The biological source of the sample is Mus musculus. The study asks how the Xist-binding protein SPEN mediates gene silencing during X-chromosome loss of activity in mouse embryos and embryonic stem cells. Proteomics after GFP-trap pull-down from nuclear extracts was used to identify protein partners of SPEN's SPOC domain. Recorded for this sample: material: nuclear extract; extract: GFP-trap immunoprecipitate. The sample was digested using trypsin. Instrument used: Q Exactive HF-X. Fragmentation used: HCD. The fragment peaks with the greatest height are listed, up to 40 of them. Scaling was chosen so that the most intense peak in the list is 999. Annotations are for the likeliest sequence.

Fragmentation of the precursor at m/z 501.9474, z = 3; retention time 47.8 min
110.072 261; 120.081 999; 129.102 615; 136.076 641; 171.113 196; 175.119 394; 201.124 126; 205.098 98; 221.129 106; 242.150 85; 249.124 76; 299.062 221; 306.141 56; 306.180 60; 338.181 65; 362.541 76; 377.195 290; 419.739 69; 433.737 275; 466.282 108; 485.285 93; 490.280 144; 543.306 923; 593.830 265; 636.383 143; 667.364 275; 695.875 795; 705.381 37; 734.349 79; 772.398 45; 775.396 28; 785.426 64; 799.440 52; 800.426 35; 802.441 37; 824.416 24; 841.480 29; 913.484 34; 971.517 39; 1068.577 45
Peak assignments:
- y1, 175.12
- y9++, 543.31
- y10++, 593.83
- y11++, 667.36
- y12++, 695.88
- b2, 171.11
- y8-NH3, 971.52
- y9-NH3, 1068.58
- b8-H2O, 785.43
- internal VT, 201.12
- internal GF, 205.10
- internal FT-CO, 221.13
- internal FT, 249.12
- immonium F, 120.08
Peptide: LGFTPSVTIEQRR (0.99)
Modifications: none; Elemental formula: C66H110N20O20; Intensity explained: 55%; Bonds covered: 5 of 12; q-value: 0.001; From protein: Transformation/transcription domain-associated protein (Trrap, Q80YV3); Residues: 692-704; Order not fixed by the main ion series: P5-R12